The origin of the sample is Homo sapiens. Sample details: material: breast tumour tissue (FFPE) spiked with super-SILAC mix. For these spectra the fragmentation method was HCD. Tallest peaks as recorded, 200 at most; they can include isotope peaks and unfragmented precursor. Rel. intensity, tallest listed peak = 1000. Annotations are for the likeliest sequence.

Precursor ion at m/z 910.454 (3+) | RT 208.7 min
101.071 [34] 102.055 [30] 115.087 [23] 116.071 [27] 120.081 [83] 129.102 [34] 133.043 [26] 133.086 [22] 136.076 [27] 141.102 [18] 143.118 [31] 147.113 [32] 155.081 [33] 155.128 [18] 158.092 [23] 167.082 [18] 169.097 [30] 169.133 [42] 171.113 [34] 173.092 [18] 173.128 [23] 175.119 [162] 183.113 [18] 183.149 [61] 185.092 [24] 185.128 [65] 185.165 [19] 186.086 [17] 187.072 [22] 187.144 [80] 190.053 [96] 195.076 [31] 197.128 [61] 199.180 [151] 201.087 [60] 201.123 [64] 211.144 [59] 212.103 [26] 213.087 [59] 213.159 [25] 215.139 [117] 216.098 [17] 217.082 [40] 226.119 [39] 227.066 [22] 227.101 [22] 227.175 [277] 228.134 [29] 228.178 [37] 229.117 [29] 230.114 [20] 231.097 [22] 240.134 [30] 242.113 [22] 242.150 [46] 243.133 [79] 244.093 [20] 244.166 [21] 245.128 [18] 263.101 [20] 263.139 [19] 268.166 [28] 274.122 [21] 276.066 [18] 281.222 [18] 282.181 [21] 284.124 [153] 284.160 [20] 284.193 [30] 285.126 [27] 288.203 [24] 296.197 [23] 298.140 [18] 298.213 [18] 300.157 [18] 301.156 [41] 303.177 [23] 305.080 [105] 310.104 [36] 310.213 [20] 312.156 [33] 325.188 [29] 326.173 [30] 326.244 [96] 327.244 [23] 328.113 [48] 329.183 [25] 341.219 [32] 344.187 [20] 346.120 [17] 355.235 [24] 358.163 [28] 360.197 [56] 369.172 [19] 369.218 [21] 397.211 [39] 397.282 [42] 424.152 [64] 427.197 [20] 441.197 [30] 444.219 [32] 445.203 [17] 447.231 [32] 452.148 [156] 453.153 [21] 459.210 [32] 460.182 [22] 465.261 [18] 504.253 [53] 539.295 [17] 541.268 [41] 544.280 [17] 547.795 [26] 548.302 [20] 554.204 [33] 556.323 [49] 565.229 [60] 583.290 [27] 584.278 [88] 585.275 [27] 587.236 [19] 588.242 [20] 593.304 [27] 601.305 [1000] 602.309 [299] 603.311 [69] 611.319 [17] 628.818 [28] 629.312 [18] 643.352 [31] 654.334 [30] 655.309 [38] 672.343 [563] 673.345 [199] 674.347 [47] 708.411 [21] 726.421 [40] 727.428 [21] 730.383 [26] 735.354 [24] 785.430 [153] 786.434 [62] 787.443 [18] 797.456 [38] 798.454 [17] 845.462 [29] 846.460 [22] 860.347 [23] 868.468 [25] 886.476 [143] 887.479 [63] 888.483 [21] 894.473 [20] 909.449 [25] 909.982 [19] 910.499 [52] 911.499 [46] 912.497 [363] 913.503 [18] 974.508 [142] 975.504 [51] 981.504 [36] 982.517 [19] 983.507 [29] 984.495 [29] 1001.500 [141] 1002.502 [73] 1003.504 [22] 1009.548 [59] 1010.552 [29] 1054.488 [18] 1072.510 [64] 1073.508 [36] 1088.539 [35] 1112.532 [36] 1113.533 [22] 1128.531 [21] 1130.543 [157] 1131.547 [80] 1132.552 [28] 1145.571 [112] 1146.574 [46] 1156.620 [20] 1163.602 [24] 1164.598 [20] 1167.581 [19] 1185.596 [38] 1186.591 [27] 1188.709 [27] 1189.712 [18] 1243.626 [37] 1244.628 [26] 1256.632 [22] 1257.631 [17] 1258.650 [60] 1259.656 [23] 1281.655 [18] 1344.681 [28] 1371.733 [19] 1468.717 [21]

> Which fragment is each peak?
{"175.119": "y(1)+", "303.177": "y(3)+", "360.197": "y(4)+", "447.231": "y(5)+", "504.253": "y(6)+", "601.305": "y(7)+", "301.156": "y(7)++", "672.343": "y(8)+", "785.430": "y(9)+", "886.476": "y(10)+", "1001.500": "y(11)+", "1130.543": "y(12)+", "1243.626": "y(13)+", "1344.681": "y(14)+", "227.175": "b(2)+", "326.244": "b(3)+", "397.282": "b(4)+", "726.421": "b(9)+", "797.456": "b(10)+", "1072.510": "b(12)+", "1185.596": "b(13)+", "1256.632": "b(14)+", "158.092": "y(1)-NH3+", "583.290": "y(7)-H2O+", "584.278": "y(7)-NH3+", "654.334": "y(8)-H2O+", "655.309": "y(8)-NH3+", "868.468": "y(10)-H2O+", "1112.532": "y(12)-H2O+", "708.411": "b(9)-H2O+", "894.473": "b(11)-H2O+", "1167.581": "b(13)-H2O+", "1468.717": "b(16)-H2O+", "199.180": "a(2)+", "141.102": "int AP-CO", "143.118": "int VA-CO", "155.081": "int PG", "169.097": "int AP", "171.113": "int VA", "173.092": "int AE-CO", "185.128": "int LA", "185.165": "int LV-CO", "186.086": "int GGA", "187.072": "int AD", "187.144": "int TL-CO", "197.128": "int TL-H2O", "201.087": "int AE", "213.087": "int ET-H2O", "213.159": "int LV", "215.139": "int TL", "216.098": "int AGS", "217.082": "int DT", "226.119": "int APG", "228.134": "int VAG", "231.097": "int ET", "242.113": "int PGS", "243.133": "int LE", "274.122": "int C[+57.0215]L", "276.066": "int DC[+57.0215]", "282.181": "int LAP", "341.219": "int LVAG", "358.163": "int LED", "459.210": "int TLED", "102.055": "E immonium", "133.043": "C(cam) immonium", "228.178": "b(2)+ 13C", "327.244": "b(3)+ 13C", "602.309": "y(7)+ 13C", "603.311": "y(7)+ 13C2", "673.345": "y(8)+ 13C", "674.347": "y(8)+ 13C2", "727.428": "b(9)+ 13C", "786.434": "y(9)+ 13C", "787.443": "y(9)+ 13C2", "798.454": "b(10)+ 13C", "887.479": "y(10)+ 13C", "888.483": "y(10)+ 13C2", "1002.502": "y(11)+ 13C", "1003.504": "y(11)+ 13C2", "1073.508": "b(12)+ 13C", "1113.533": "y(12)-H2O+ 13C", "1131.547": "y(12)+ 13C", "1132.552": "y(12)+ 13C2", "1186.591": "b(13)+ 13C", "1244.628": "y(13)+ 13C", "1257.631": "b(14)+ 13C"}

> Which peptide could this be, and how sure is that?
{"LLVAGSGGAADC[+57.0215]LAETLEDTLAPGSGGAR": "99%"}